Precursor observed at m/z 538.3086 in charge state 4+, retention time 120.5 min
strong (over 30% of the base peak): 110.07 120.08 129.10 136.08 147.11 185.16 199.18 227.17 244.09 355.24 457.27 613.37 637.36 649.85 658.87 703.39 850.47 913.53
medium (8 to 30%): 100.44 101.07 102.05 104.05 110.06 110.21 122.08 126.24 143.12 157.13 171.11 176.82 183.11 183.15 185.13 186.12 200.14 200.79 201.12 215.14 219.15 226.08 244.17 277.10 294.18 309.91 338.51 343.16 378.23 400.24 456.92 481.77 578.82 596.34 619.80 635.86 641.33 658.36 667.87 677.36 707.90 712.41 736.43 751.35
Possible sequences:
  RVVFSNLQDKQVVTELFK | 90%
Modifications: none
Elemental formula: C98H160N26O28
Monoisotopic mass: 2149.1895 Da
From protein: Large ribosomal subunit protein bL17 (rplQ, A0A139L2S4)
Position in protein: 64-81
Peaks accounted for:
ion	m/z
y1	147.11
y2	294.18
y5	637.36
y6	736.43
y11++	667.87
b3	355.24
b6	703.39
b11++	658.36
b12++	707.90
y1-H2O	129.10
y11-H2O++	658.87
b2-NH3++	120.08
b11-NH3++	649.85
imm(Q)	101.07
imm(E)	102.05

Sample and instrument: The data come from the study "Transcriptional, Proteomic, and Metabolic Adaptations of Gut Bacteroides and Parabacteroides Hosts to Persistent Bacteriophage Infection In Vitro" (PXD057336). Protease used: trypsin. Instrument = Orbitrap Exploris 480; fragmentation = HCD.